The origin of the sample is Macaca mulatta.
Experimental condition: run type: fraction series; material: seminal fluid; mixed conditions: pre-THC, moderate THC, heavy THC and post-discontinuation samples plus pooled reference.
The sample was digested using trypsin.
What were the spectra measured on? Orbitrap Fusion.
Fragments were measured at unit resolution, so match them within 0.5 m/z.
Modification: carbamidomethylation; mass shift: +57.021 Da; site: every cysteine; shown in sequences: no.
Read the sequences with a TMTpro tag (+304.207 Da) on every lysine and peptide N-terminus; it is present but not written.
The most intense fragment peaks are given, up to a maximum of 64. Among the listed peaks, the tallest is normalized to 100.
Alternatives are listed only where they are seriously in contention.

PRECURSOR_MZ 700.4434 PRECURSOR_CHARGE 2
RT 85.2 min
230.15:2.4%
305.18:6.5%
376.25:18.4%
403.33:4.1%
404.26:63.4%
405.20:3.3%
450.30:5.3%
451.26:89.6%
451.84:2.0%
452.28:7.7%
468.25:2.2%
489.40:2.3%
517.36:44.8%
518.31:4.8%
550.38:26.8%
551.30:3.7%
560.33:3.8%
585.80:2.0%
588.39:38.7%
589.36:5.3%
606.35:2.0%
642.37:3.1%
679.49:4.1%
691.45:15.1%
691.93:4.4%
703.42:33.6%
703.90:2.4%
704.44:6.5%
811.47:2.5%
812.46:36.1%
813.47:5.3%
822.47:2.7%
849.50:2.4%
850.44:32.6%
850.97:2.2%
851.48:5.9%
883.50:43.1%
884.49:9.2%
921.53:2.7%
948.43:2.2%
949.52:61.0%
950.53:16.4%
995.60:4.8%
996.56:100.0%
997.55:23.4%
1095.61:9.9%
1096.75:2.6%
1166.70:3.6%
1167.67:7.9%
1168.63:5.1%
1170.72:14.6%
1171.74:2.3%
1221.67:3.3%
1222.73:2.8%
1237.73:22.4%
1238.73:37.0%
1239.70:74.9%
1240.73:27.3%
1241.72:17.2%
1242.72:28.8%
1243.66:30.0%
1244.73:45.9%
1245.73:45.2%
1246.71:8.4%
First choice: VLADFVK
Estimated confidence: confident, 99%
Could also be: none found
PTMs: only the fixed ones; Molecular formula: C54[13C]14H112N10[15N]4O16; Calculated monoisotopic mass: 1398.8732 Da; Precursor error: -0.7 ppm; Residues whose order the peaks leave open: none
What each peak is:
ion	m/z
a1	376.25
b1	404.26
b1 isotope	405.20
y1	451.26
a2	489.40
b2	517.36
b2 isotope	518.31
y2	550.38
y2 isotope	551.30
a3	560.33
b3	588.39
b3 isotope	589.36
y3-H2O	679.49
precursor-H2O^2+	691.45
b4	703.42
y4	812.46
y4 isotope	813.47
a5	822.47
b5	850.44
y5	883.50
y5 isotope	884.49
a6	921.53
b6	949.52
b6 isotope	950.53
y6	996.56
y6 isotope	997.55